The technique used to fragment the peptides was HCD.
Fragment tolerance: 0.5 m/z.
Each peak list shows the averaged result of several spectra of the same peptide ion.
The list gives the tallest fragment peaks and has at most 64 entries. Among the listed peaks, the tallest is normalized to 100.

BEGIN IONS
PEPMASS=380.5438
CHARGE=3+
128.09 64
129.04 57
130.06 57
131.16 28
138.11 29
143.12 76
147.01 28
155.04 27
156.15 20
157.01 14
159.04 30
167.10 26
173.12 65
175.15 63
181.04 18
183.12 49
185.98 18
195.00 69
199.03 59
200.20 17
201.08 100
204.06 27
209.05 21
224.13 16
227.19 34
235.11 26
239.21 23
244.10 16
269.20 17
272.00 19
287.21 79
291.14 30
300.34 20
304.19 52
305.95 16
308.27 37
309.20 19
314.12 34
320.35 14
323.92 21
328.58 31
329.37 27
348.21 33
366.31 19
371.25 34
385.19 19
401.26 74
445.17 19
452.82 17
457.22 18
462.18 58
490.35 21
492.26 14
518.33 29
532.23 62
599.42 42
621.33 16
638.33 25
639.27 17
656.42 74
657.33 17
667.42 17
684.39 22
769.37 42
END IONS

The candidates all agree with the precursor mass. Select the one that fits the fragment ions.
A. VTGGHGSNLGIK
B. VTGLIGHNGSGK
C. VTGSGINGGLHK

Option B.

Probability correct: 99%
Labelled peaks: y1 (147.01); y2 (204.06); y3 (291.14); y4 (348.21); y5 (462.18); y6 (599.42); y6++ (300.34); y7 (656.42); y7++ (328.58); y8 (769.37); y8++ (385.19); y10+++ (314.12); b2 (201.08); b4 (371.25); y5-NH3 (445.17); a2 (173.12); y7 isotope (657.33)